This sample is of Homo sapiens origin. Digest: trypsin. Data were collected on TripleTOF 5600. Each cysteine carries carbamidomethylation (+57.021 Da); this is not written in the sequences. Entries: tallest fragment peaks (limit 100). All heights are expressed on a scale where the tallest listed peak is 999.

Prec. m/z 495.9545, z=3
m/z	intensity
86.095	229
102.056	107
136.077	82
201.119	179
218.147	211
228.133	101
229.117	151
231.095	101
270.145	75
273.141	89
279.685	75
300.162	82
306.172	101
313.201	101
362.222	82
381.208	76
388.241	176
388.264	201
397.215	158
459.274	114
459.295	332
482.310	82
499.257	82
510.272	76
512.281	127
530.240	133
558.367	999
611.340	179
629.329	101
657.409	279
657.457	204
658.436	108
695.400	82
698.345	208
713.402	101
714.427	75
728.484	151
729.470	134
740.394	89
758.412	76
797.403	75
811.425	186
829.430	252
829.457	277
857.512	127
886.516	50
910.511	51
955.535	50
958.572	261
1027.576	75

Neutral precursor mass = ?
Subtract 1.00728 from the m/z and multiply the result by 3: 1484.842 Da.

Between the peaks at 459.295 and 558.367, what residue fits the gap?
The gap comes to 99.072. The residue that fits is valine (V), residue mass 99.068.

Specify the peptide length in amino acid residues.
15 residues long.

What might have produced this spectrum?
LDLSVTEAVVAGIAK - 0.99

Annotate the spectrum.
218.147 is y2 +AK, 459.295 is y5 +AGI, 558.367 is y6 +V, 279.685 is y6²⁺, 857.512 is y9 +EAV, 958.572 is y10 +T, 229.117 is b2 +LD, 829.430 is b8, 1027.576 is b10 +VV, 611.340 is b6-H2O, 740.394 is b7-H2O, 811.425 is b8-H2O, 86.095 is Imm-L/I, 102.056 is Imm-E

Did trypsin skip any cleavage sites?
None.

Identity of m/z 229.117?
The peak at m/z 229.117 is the ion b2, which here means the first 2 residues (LD), charge 1+.

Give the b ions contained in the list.
b2, b8 and b10.

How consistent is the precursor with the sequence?
Calc. m/z 495.9556, error -2.2 ppm.